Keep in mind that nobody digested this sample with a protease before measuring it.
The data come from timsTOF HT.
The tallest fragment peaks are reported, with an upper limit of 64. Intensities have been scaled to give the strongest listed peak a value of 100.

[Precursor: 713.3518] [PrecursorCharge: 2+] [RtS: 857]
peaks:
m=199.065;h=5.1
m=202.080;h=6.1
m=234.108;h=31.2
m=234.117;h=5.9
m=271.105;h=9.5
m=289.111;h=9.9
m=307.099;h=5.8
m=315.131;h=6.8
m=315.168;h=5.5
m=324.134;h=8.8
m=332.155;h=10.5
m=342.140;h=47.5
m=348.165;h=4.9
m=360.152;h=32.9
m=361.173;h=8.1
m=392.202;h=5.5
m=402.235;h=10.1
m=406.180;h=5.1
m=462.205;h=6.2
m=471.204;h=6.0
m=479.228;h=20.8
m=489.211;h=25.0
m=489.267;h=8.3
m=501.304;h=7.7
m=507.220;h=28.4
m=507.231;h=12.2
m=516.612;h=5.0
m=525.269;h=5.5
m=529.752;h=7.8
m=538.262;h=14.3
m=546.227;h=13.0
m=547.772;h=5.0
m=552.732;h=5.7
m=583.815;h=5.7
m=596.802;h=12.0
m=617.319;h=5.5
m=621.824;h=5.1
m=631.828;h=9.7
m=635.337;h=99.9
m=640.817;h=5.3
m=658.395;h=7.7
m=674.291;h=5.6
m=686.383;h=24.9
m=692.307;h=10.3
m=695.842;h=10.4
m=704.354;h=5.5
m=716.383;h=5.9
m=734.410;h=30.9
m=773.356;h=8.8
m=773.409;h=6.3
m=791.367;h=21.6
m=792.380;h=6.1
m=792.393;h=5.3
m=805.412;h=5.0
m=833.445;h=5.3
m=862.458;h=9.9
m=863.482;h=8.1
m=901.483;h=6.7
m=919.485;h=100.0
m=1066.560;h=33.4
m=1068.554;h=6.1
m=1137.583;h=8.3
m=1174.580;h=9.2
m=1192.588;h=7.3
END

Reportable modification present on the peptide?
Nope.

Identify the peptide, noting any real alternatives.
SGGSAFGQVKSSVSQ, 99%

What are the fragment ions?
- 919.49: y(9)
- 635.34: y(6)
- 342.14: b(5)-H2O
- 1066.56: y(10)
- 360.15: b(5)
- 234.11: y(2)
- 734.41: y(7)
- 507.22: b(6)
- 489.21: b(6)-H2O
- 791.37: b(9)
- 479.23: a(6)
- 538.26: b(12)-H2O^2
- 546.23: b(7)-H2O
- 507.23: y(5)
- 596.80: b(13)^2
- 332.16: a(5)
- 692.31: b(8)
- 402.24: internal VKSS
- 289.11: b(4)
- 862.46: y(8)
- 271.11: b(4)-H2O
- 1174.58: b(13)-H2O
- 773.36: b(9)-H2O
- 1137.58: y(11)
- 361.17: internal SSVS
- 1192.59: b(13)
- 901.48: y(9)-H2O
- 202.08: b(3)
- 716.38: y(7)-H2O
- 674.29: b(8)-H2O
- 617.32: y(6)-H2O
- 704.35: precursor-H2O^2
- 315.17: y(3)-H2O
- 525.27: y(10)-NH3^2

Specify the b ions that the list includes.
b3, b4, b5, b6, b8, b9 and b13.

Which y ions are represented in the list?
y2, y5, y6, y7, y8, y9, y10 and y11.

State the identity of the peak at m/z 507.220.
m/z: 507.220 | Ion: b(6) | Description: the first 6 residues (SGGSAF), charge 1+